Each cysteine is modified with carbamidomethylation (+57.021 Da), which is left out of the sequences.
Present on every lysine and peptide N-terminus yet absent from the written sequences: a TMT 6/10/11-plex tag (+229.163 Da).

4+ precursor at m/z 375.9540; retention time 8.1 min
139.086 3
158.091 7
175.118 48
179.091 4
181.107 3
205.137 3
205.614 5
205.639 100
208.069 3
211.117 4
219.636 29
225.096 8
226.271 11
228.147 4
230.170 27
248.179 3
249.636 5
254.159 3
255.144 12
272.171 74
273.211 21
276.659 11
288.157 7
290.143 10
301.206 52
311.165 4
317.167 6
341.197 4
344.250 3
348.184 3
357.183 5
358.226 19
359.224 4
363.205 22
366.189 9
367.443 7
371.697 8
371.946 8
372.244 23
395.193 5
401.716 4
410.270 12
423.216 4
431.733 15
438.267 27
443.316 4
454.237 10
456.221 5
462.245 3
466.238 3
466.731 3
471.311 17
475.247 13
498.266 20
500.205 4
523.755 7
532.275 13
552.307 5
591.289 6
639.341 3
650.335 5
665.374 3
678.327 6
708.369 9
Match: AHNSHARPEPR
Confidence: very high, 99%
Modifications: only the fixed ones | Molecular formula: C60[13C]4H102N23[15N]O18 | Calculated mass: 1499.7908 Da | Precursor error: -2.6 ppm | Share of listed intensity explained: 63% | Backbone bonds with an ion: 8 of 10 | Species: Homo sapiens | Precursor neutral mass: 1499.787 Da
Fragment annotation:
139.086 3 none
158.091 7 y1-NH3+
175.118 48 y1+
179.091 4 none
181.107 3 none
205.137 3 none
205.614 5 none
205.639 100 none
208.069 3 none
211.117 4 none
219.636 29 b2++
225.096 8 internal SH
226.271 11 none
228.147 4 internal AR
230.170 27 cleaved tag
248.179 3 none
249.636 5 y4++
254.159 3 y2-H2O+
255.144 12 y2-NH3+
272.171 74 y2+
273.211 21 a1+
276.659 11 b3++
288.157 7 y7+++
290.143 10 none
301.206 52 b1+
311.165 4 b4-H2O++
317.167 6 y8+++
341.197 4 none
344.250 3 none
348.184 3 none
357.183 5 none
358.226 19 none
359.224 4 none
363.205 22 y6++
366.189 9 none
367.443 7 none
371.697 8 precursor-NH3++++
371.946 8 precursor-NH3++++ M+1
372.244 23 none
395.193 5 none
401.716 4 none
410.270 12 a2+
423.216 4 y7-NH3++
431.733 15 y7++
438.267 27 b2+
443.316 4 none
454.237 10 internal ARPE
456.221 5 none
462.245 3 none
466.238 3 none
466.731 3 y8-NH3++
471.311 17 none
475.247 13 y8++
498.266 20 y4+
500.205 4 none
523.755 7 y9-NH3++
532.275 13 y9++
552.307 5 b3+
591.289 6 none
639.341 3 b4+
650.335 5 none
665.374 3 none
678.327 6 none
708.369 9 y6-NH3+

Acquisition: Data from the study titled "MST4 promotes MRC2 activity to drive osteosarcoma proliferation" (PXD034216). Biological source: Homo sapiens. Experimental condition: strain: SaOS-2; material: osteosarcoma cells; tmt mix: MST4 overexpression and empty vector control, three replicates each. Peptides were produced with trypsin as the protease. Peptides were fragmented with HCD and the spectra were recorded on Orbitrap Fusion.